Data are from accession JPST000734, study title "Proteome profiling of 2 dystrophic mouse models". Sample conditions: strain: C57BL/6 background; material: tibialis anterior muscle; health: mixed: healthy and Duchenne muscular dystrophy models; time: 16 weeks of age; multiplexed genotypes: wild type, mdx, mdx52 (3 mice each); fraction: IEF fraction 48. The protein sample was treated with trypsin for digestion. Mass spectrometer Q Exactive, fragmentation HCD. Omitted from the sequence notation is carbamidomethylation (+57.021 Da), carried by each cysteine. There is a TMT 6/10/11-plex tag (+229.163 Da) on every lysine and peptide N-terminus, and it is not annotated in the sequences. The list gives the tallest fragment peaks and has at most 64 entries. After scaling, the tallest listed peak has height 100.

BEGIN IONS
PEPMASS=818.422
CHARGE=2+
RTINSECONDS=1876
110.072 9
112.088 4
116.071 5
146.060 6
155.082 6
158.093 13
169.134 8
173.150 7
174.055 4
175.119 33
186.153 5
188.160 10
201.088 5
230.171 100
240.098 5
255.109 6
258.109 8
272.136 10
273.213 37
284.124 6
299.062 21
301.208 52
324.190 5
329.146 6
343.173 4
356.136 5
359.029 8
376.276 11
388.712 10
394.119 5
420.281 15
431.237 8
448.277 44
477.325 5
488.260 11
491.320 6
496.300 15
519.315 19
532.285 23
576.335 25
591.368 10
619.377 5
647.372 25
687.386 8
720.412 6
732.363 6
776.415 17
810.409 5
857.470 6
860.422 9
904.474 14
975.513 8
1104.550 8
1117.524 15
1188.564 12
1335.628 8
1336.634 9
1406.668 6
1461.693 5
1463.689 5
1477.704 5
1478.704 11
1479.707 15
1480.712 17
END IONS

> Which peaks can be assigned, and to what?
cleaved tag (230.17); b1 (301.21); b2 (448.28); a1 (273.21); y1 (175.12); b5 (647.37); b4 (576.34); y5 (532.29); b3 (519.32); b6 (776.42); a2 (420.28); y11 (1117.52); b7 (904.47); y1-NH3 (158.09); y12 (1188.56); y2-NH3 (272.14); y13 iso1 (1336.63); y8 (860.42); b8 (975.51); y4 (431.24); y13 (1335.63); b9 (1104.55); internal EQ (258.11); y7 (732.36); a3 (491.32); internal AEQ (329.15); internal AE (201.09); a5 (619.38); internal EQ-H2O (240.10); imm. R-NH3 (112.09); y3-NH3 (343.17)

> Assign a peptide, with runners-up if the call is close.
1. AFAGAEQAETAANR | almost certain, 99%

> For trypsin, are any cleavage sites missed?
None were missed.

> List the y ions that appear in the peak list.
y1, y4, y5, y7, y8, y11, y12 and y13.